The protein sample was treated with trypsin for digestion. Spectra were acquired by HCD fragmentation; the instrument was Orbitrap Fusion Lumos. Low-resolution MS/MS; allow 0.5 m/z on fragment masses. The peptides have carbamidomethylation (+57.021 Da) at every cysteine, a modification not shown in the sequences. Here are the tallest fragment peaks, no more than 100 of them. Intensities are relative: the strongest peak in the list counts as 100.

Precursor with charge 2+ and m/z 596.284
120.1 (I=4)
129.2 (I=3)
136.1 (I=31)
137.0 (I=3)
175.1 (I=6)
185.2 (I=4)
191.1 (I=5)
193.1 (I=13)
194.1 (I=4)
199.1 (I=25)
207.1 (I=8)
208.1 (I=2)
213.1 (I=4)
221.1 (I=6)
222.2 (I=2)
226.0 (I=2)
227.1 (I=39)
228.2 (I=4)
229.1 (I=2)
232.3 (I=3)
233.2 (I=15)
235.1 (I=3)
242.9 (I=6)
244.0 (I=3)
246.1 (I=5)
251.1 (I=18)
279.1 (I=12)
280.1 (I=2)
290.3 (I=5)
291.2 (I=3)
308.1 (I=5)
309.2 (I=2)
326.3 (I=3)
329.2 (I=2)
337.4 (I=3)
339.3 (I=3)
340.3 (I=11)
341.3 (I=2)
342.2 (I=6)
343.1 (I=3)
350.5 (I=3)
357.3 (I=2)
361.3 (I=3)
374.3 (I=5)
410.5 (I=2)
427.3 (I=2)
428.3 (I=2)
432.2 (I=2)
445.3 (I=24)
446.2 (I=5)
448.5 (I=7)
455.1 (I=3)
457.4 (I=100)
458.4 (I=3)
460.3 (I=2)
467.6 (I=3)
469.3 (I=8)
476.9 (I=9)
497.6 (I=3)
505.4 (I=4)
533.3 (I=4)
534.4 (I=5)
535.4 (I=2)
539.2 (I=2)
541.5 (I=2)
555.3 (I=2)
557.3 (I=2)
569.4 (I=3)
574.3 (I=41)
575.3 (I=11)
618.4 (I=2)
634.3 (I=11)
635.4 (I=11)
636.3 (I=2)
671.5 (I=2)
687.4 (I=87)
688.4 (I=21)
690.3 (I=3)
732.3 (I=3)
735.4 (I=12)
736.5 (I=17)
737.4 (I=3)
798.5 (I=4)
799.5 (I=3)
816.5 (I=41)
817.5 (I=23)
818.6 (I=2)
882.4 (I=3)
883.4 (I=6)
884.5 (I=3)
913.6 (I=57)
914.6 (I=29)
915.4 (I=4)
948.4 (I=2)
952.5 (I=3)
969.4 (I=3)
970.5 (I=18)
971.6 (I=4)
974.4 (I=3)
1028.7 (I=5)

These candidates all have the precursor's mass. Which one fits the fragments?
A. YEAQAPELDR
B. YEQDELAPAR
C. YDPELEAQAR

Choice C (YDPELEAQAR).

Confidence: 99%
Peak labels:
457.4 → y8++
687.4 → y6
913.6 → y8
816.5 → y7
574.3 → y5
914.6 → y8 isotope
445.3 → y4
817.5 → y7 isotope
688.4 → y6 isotope
251.1 → a2
279.1 → b2
575.3 → y5 isotope
175.1 → y1
374.3 → y3
446.2 → y4 isotope
798.5 → y7-H2O
428.3 → y4-NH3
557.3 → y5-NH3
427.3 → y4-H2O
618.4 → b5